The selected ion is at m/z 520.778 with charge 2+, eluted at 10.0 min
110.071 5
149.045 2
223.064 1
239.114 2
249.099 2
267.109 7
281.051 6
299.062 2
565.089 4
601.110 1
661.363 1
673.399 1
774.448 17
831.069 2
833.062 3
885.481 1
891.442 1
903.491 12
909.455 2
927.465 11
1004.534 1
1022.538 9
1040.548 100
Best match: HETEQKRL, 99%
Modified residues: none; Chemical formula: C43H73N15O15; Backbone bonds with an ion: 4 of 7; Protein match: Bax inhibitor 1 (TMBIM6, P55061); Position in protein: 78-85; Taxon: Homo sapiens; Neutral mass: 1039.541 Da
Annotated peaks: 110.071 [immonium H]; 239.114 [a2]; 267.109 [b2]; 673.399 [y5]; 774.448 [y6]; 885.481 [y7-H2O]; 891.442 [b7-H2O]; 903.491 [y7]; 909.455 [b7]; 1040.548 [precursor]

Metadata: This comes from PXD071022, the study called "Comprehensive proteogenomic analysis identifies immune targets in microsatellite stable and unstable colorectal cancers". The material is from Homo sapiens. Digestion: none; peptides measured without protease treatment. The instrument used was Orbitrap Ascend.